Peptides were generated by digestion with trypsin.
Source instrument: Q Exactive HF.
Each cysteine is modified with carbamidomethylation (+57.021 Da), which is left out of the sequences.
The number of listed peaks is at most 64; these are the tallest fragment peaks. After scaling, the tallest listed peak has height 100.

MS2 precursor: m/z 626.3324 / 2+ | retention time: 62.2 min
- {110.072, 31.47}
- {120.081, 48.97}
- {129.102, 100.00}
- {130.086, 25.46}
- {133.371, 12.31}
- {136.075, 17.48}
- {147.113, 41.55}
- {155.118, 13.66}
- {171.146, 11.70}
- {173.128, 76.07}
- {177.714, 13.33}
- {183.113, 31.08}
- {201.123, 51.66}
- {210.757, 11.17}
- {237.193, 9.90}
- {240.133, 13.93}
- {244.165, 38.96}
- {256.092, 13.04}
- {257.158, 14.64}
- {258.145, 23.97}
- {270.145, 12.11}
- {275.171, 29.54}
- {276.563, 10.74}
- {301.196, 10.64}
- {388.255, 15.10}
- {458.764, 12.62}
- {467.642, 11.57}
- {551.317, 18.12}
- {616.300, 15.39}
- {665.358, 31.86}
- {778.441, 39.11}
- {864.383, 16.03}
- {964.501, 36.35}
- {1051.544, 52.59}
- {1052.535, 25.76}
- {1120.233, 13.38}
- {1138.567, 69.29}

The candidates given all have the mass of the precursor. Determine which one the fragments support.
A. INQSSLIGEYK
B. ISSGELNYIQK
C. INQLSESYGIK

(B)

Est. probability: 0.99
Interpreted peaks: 129.102: y1-H2O; 173.128: a2; 1138.567: y10; 1051.544: y9; 201.123: b2; 147.113: y1; 778.441: y6; 964.501: y8; 665.358: y5; 183.113: b2-H2O; 275.171: y2; 130.086: y1-NH3; 258.145: y2-NH3; 551.317: y4; 136.075: immonium Y; 388.255: y3; 257.158: y2-H2O; 270.145: b3-H2O